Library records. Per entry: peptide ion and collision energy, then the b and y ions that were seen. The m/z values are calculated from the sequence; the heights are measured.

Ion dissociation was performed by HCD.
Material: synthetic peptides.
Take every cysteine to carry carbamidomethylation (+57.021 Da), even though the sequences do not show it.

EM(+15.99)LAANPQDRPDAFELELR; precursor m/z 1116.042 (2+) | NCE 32
(175.119,37) y1
(277.085,5) b2
(288.203,72) y2
(417.246,5) y3
(461.206,4) b4
(530.330,21) y4
(532.244,4) b5
(623.333,100) y10²⁺
(793.402,23) y13²⁺
(806.441,6) y6
(850.424,5) y14²⁺
(877.478,89) y7
(885.942,5) y15²⁺
(921.461,5) y16²⁺
(978.003,9) y17²⁺
(986.425,4) b9
(992.505,4) y8
(1051.520,8) y18²⁺
(1089.557,25) y9
(1245.659,28) y10
(1354.606,11) b12
(1943.880,6) b17

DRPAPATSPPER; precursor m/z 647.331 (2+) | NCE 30
(175.119,12) y1
(272.135,17) b2
(401.214,1) y3
(427.722,5) y8²⁺
(440.225,2) b4
(498.267,4) y4
(511.767,3) y10²⁺
(585.299,1) y5
(589.817,100) y11²⁺
(608.315,1) b6
(686.347,1) y6
(709.363,1) b7
(796.395,7) b8
(854.437,6) y8
(925.474,1) y9
(1022.527,28) y10
(1119.543,7) b11

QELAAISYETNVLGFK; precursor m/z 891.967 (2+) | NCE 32
(147.113,34) y1
(258.108,78) b2
(351.203,36) y3
(371.193,59) b3
(464.287,41) y4
(513.267,22) b5
(677.398,14) y6
(907.488,31) y8
(1070.552,40) y9
(1157.584,100) y10
(1270.668,57) y11
(1341.705,35) y12
(1412.742,30) y13

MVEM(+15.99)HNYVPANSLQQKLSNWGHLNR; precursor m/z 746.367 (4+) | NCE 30
(175.119,8) y1
(231.116,7) b2
(270.156,3) y4²⁺
(289.162,5) y2
(360.159,3) b3
(379.652,5) b6²⁺
(402.246,6) y3
(461.183,25) b7²⁺
(510.717,4) b8²⁺
(539.305,5) y4
(548.786,3) y9²⁺
(560.969,4) y14³⁺
(596.326,13) y5
(598.983,3) y15³⁺
(612.833,6) y10²⁺
(655.013,45) y17³⁺
(676.863,3) y11²⁺
(740.892,7) y12²⁺
(758.296,7) b6
(782.406,17) y6
(797.434,10) y13²⁺
(840.950,13) y14²⁺
(896.449,9) y7
(897.972,23) y15²⁺
(918.117,4) y23³⁺
(921.359,27) b7
(933.490,13) y16²⁺
(982.016,100) y17²⁺
(983.481,18) y8
(1020.428,32) b8
(1031.551,5) y18²⁺
(1096.565,10) y9
(1224.660,6) y10
(1352.718,4) y11

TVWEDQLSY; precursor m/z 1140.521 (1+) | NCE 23
(182.081,1) y1
(201.123,1) b2
(269.113,1) y2
(382.197,2) y3
(387.203,6) b3
(510.256,8) y4
(516.245,10) b4
(625.283,6) y5
(631.272,13) b5
(754.325,8) y6
(759.331,54) b6
(872.415,100) b7
(940.405,41) y7
(959.447,40) b8
(1039.473,1) y8

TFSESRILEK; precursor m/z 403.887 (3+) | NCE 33
(147.113,41) y1
(249.123,9) b2
(276.155,10) y2
(373.232,16) y6²⁺
(389.239,3) y3
(437.753,9) y7²⁺
(481.269,100) y8²⁺
(502.324,2) y4
(554.803,25) y9²⁺
(708.331,2) b6
(745.457,14) y6
(874.499,6) y7
(934.499,2) b8
(961.531,6) y8